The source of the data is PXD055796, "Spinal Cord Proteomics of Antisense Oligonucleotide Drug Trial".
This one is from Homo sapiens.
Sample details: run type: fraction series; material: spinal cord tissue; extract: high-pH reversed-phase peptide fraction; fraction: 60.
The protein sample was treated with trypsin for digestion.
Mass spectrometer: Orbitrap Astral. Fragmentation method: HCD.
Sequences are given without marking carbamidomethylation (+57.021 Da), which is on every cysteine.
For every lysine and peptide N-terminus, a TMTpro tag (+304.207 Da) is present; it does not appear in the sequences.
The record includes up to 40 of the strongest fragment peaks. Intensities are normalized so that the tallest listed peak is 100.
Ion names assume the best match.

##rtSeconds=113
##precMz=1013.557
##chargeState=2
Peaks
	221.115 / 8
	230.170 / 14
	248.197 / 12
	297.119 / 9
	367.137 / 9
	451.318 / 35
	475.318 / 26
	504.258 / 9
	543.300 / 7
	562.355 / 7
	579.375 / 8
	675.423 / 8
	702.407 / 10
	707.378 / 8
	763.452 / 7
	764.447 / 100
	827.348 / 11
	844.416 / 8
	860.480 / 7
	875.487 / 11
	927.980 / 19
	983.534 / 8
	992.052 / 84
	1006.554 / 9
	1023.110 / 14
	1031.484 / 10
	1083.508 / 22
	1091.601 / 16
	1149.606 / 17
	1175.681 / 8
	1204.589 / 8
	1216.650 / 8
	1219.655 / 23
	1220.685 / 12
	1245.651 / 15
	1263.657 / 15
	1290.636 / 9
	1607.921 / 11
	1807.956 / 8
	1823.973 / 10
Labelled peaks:
451.318 → y1
475.318 → b2
562.355 → b3
702.407 → b4-NH3
764.447 → y4
860.480 → b6-NH3
875.487 → y5-NH3
1006.554 → b7
1149.606 → y7
1245.651 → b9-NH3
1290.636 → y9-NH3
Best candidate: AVSR(cit)SAEQQPSEK - 85%; else anything else - 15%
Mods: citrullination on R4 | Elemental formula: C73[13C]14H146N20[15N]4O30 | Monoisotopic mass: 2025.0988 Da | Intensity explained: 39% | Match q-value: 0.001 | Neutral mass: 2025.099 Da | Order taken from the database: A1-V2, R4-A6, P10-E12